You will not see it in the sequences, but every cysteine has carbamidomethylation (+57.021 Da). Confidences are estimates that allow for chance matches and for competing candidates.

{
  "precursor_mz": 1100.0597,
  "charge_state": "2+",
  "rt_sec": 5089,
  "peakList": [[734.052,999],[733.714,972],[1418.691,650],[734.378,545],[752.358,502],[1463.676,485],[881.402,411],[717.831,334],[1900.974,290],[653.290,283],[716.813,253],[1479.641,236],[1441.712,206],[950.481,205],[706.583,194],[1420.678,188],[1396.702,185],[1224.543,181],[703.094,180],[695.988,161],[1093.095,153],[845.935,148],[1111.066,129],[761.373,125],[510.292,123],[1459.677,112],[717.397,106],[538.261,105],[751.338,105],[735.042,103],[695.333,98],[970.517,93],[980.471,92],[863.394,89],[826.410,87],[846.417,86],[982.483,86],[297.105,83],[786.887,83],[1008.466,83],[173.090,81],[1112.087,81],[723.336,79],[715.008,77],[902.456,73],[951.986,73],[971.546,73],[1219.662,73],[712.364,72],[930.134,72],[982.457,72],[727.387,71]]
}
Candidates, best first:
1) AEVPLPVGIVDEVEVDFDTR, 90%
Chemical formula: C98H155N23O34; Monoisotopic mass: 2198.1107 Da; Explained intensity: 27%; Source protein: Aspartate--tRNA(Asp) ligase (aspS, A0A1N5TJ42); Stretches of unproven order: A1-V3, P4-L5, P6-V10, D11-E12, F17-R20
Identified fragments:
- a2, 173.090
- b5, 510.292
- y4, 538.261
- y5, 653.290
- y6, 752.358
- y7-H2O, 863.394
- y7, 881.402
- y17^2, 950.481
- y8, 980.471
- b12, 1219.662
- y10, 1224.543
- y12-H2O, 1418.691

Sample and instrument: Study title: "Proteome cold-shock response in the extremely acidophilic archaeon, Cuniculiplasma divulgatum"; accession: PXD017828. The analysed material came from Cuniculiplasma divulgatum. The sample: strain: S5 (JCM 30642T); material: cells; medium: modified DSMZ medium 88. Digestion: trypsin.